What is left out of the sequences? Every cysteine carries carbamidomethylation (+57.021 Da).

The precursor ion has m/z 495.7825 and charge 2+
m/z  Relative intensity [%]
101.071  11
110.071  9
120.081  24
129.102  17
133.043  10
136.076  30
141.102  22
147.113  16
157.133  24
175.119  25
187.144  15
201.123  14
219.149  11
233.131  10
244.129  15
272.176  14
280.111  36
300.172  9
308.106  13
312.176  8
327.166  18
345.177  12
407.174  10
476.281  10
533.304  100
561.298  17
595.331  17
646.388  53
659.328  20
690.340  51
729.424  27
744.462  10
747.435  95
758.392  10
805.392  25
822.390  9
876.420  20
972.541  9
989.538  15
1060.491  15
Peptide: SGVTLGTLSR [very high]
Molecular formula: C41H75N13O15
Theoretical neutral mass: 989.5506 Da
Precursor error: -0.1 ppm
Backbone bonds with an ion: 5 of 9
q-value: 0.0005
Neutral mass: 989.550 Da
Fragment matches:
175.119 y1
201.123 VT internal
244.129 b3
327.166 b4-H2O
345.177 b4
476.281 y4
533.304 y5
646.388 y6
747.435 y7

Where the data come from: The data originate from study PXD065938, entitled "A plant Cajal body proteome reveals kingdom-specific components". The analysed material came from Nicotiana benthamiana. Sample conditions: material: leaf nuclear fractions and isolated Cajal bodies; extract: fluorescence-activated sorted nuclei and particles, crosslink reversed; method: label-free, Orbitrap Exploris 480, top20 HCD; pooled peak list. The peptides come from proteins digested with trypsin. Multiply charged fragments may be listed at their singly charged m/z, since the data were charge-deconvoluted.